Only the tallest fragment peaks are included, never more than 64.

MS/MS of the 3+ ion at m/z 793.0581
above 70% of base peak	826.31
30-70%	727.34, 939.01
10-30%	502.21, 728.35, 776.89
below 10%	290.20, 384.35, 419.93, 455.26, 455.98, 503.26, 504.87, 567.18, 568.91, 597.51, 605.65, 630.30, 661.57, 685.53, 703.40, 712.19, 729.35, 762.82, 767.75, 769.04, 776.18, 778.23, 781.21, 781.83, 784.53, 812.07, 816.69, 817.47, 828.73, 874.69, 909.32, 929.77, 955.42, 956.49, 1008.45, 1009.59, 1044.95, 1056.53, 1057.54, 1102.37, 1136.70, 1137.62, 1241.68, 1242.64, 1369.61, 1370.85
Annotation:
m/z 826.31: y(7)
m/z 727.34: y(6)
m/z 728.35: y(6) 13C
m/z 502.21: y(4)
m/z 661.57: b(11)++
m/z 712.19: b(12)++
m/z 776.18: b(13)++
m/z 568.91: b(9)++
m/z 455.26: b(7)++
m/z 504.87: b(8)++
m/z 419.93: b(6)++
m/z 1241.68: y(11)
m/z 955.42: y(8)
m/z 597.51: b(10)++
m/z 503.26: y(4) 13C
m/z 1056.53: y(9)
m/z 1008.45: b(8)
m/z 1102.37: b(19)++
m/z 384.35: b(5)++
m/z 1009.59: b(8) 13C
m/z 956.49: y(8) 13C
m/z 1369.61: y(12)
Call: [+229.1629]-EAHAEAAVQGQTEVPQPDDR
P(correct): 99%
Intensity explained: 69%; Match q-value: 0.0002; Source protein: Ubiquitin carboxyl-terminal hydrolase (PAPYR_158, A0ABQ8UVM1); Protein's organism: Paratrimastix pyriformis; Precursor neutral mass: 2376.152 Da; Residues the ladder does not order: E1-E5, P15-Q16, P17-D19

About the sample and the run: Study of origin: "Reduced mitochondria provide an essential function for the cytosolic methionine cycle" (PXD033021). Sample origin: Paratrimastix pyriformis. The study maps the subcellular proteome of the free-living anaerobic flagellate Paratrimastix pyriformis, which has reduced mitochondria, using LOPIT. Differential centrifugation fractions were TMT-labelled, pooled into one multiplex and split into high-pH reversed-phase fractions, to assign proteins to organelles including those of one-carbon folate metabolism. Recorded for this sample: material: cells; tmt channels: differential centrifugation subcellular fractions (LOPIT). The proteins were cleaved with trypsin. Mass spectrometer Orbitrap Fusion, fragmentation CID. Expect fragment mass errors of up to 0.5 m/z.